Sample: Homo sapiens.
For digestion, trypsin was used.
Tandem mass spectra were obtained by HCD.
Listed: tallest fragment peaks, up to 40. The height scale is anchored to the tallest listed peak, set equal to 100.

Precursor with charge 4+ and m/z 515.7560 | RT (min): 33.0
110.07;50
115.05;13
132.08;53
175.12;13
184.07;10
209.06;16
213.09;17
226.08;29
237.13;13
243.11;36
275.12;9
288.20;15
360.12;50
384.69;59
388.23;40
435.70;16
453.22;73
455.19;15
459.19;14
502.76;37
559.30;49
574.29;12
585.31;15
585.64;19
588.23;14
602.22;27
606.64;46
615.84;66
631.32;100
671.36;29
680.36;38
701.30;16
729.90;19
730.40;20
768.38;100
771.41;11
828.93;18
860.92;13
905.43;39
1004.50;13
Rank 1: NQPDM(ox)VELLVHHGADVNR, probability 0.99
Mass error: +2.1 ppm; From protein: Ankyrin repeat and SOCS box protein 6 (ASB6, Q9NWX5); Protein positions: 114-131; Measured neutral mass: 2058.995 Da
Fragment annotation: 110.07 = immonium H | 175.12 = y(1) | 213.09 = internal PD | 226.08 = b(2)-NH3 | 237.13 = internal VH | 243.11 = b(2) | 275.12 = internal HH | 360.12 = internal PDM(ox) | 384.69 = y(7)^2 | 388.23 = y(3) | 453.22 = y(8)^2 | 455.19 = b(4) | 459.19 = internal PDM(ox)V | 502.76 = y(9)^2 | 559.30 = y(10)^2 | 574.29 = y(5) | 588.23 = internal PDM(ox)VE | 602.22 = b(5) | 606.64 = y(16)^3 | 615.84 = y(11)^2 | 631.32 = y(6) | 671.36 = y(12)-H2O^2 | 680.36 = y(12)^2 | 701.30 = b(6) | 729.90 = y(13)^2 | 730.40 = y(13)^2 13C | 768.38 = y(7) | 828.93 = y(15)-CH4SO^2 | 860.92 = y(15)^2 | 905.43 = y(8) | 1004.50 = y(9)